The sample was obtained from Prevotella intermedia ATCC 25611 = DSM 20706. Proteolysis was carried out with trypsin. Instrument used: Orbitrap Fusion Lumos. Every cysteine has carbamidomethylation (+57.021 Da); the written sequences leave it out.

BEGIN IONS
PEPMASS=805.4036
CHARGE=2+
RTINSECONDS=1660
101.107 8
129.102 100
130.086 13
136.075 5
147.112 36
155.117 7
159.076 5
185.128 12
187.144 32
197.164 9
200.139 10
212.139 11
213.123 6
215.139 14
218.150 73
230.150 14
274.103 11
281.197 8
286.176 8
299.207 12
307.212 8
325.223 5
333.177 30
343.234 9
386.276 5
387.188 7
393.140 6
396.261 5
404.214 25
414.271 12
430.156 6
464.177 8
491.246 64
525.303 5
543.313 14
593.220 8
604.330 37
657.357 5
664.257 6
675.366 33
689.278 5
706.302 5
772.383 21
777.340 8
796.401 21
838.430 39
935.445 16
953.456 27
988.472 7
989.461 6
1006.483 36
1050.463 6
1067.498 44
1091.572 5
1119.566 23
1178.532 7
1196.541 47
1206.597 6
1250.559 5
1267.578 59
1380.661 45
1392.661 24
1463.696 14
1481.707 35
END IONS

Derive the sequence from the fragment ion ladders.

For the precursor at m/z 805.4036 in charge state 2+, the neutral mass is 1608.793 Da.

y series read C-terminus first; origin at water plus a proton (19.018):
y1 147.112: +128.094 = K
y2 218.150: +71.038 = A
y3 333.177: +115.027 = D
y4 404.214: +71.037 = A
y5 491.246: +87.032 = S
y6 604.330: +113.084 = L/I
y7 675.366: +71.036 = A
y8 838.430: +163.064 = Y
y9 953.456: +115.026 = D
y10 1067.498: +114.042 = N
y11 1196.541: +129.043 = E
y12 1267.578: +71.037 = A
y13 1380.661: +113.083 = L/I
y14 1481.707: +101.046 = T
MH+ - last y ion: 128.09 = K

b series | from N-terminus | start H+ (1.007):
b2 230.150: +229.143 = a gap that fits K + T (order open)
b3 343.234: +113.084 = L/I
b4 414.271: +71.037 = A
b5 543.313: +129.042 = E
b6 657.357: +114.044 = N
b7 772.383: +115.026 = D
b8 935.445: +163.062 = Y
b9 1006.483: +71.038 = A
b10 1119.566: +113.083 = L/I
b11 1206.597: +87.031 = S
b? 1392.661: +186.064 = a gap that fits W, or A + D, or E + G (order open)
b? 1463.696: +71.035 = A
From the final b ion to the whole peptide (MH+ minus water): 128.09 = K

Match: KTLAENDYALSADAK, calculated mass 1608.800 Da. The mass differences alone cannot distinguish L from I.

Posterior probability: 99%
Fragment ions: y(1) = 147.112, y(2) = 218.150, y(3) = 333.177, y(4) = 404.214, y(5) = 491.246, y(6) = 604.330, y(7) = 675.366, y(8) = 838.430, y(9) = 953.456, y(10) = 1067.498, y(11) = 1196.541, y(12) = 1267.578, y(13) = 1380.661, y(14) = 1481.707, b(2) = 230.150, b(3) = 343.234, b(4) = 414.271, b(5) = 543.313, b(6) = 657.357, b(7) = 772.383, b(8) = 935.445, b(9) = 1006.483, b(10) = 1119.566, b(11) = 1206.597, b(13) = 1392.661, b(14) = 1463.696, y(1)-H2O = 129.102, y(1)-NH3 = 130.086, y(2)-H2O = 200.139, y(4)-NH3 = 387.188, y(10)-NH3 = 1050.463, y(11)-H2O = 1178.532, y(12)-NH3 = 1250.559, b(2)-H2O = 212.139, b(2)-NH3 = 213.123, b(3)-H2O = 325.223, b(4)-H2O = 396.261, b(5)-H2O = 525.303, b(9)-H2O = 988.472, b(9)-NH3 = 989.461, a(1) = 101.107, a(4) = 386.276, a(10) = 1091.572, prec-H2O++ = 796.401, SA internal = 159.076, LA internal = 185.128, TL-CO internal = 187.144, TL internal = 215.139, SAD internal = 274.103, TLA internal = 286.176, NDY internal = 393.140, AEND internal = 430.156, NDYA internal = 464.177, Imm-Y = 136.075